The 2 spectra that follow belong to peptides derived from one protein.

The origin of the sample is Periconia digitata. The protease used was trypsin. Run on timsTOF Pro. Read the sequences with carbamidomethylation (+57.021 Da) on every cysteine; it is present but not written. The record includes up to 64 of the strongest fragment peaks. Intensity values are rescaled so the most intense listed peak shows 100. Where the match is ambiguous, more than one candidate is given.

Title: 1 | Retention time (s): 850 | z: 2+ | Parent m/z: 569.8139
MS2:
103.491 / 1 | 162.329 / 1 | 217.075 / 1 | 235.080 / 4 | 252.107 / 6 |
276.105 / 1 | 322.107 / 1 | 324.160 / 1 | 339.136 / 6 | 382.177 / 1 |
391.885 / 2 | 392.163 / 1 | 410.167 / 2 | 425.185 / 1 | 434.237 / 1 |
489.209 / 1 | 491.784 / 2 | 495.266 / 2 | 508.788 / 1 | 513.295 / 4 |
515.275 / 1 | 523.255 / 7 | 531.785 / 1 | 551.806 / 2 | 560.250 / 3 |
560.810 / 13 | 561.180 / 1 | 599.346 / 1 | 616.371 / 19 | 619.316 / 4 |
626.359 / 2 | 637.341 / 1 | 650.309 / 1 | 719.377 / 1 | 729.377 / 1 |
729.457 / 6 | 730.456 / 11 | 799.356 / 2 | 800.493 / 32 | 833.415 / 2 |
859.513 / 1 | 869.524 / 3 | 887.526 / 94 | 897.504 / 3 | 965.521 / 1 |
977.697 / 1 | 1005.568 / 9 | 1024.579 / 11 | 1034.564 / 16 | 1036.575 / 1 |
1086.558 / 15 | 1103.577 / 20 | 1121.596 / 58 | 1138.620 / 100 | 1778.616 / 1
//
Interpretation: NHSAILQSLR
Confidence: secure
Ions assigned: 235.08 -> b2-NH3, 252.11 -> b2, 322.11 -> b3-NH3, 339.14 -> b3, 382.18 -> a4, 392.16 -> b4-H2O, 410.17 -> b4, 495.27 -> a5, 523.26 -> b5, 560.81 -> p-H2O^2+, 599.35 -> y5-NH3, 616.37 -> y5, 619.32 -> b6-NH3, 729.46 -> y6, 800.49 -> y7, 833.42 -> b8-H2O, 869.52 -> y8-H2O, 887.53 -> y8, 1024.58 -> y9, 1138.62 -> p

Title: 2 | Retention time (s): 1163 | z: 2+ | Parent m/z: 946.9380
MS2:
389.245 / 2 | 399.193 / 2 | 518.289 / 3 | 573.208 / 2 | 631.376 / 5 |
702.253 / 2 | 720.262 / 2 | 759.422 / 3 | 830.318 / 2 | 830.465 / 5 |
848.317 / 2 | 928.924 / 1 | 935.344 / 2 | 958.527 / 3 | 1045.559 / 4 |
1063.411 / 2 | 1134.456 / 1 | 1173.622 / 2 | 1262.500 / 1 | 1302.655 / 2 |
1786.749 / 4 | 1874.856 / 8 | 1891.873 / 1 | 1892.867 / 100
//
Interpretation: ESESSAEQSQAQLETLR
Confidence: secure
Ions assigned: 389.25 -> y3, 518.29 -> y4, 573.21 -> b6-H2O, 631.38 -> y5, 702.25 -> b7-H2O, 720.26 -> b7, 759.42 -> y6, 830.32 -> b8-H2O, 830.47 -> y7, 848.32 -> b8, 935.34 -> b9, 958.53 -> y8, 1045.56 -> y9, 1063.41 -> b10, 1134.46 -> b11, 1173.62 -> y10, 1262.50 -> b12, 1302.66 -> y11, 1892.87 -> p

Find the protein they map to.
Cell polarity protein (PDIGIT_LOCUS10827, A0A9W4XN58).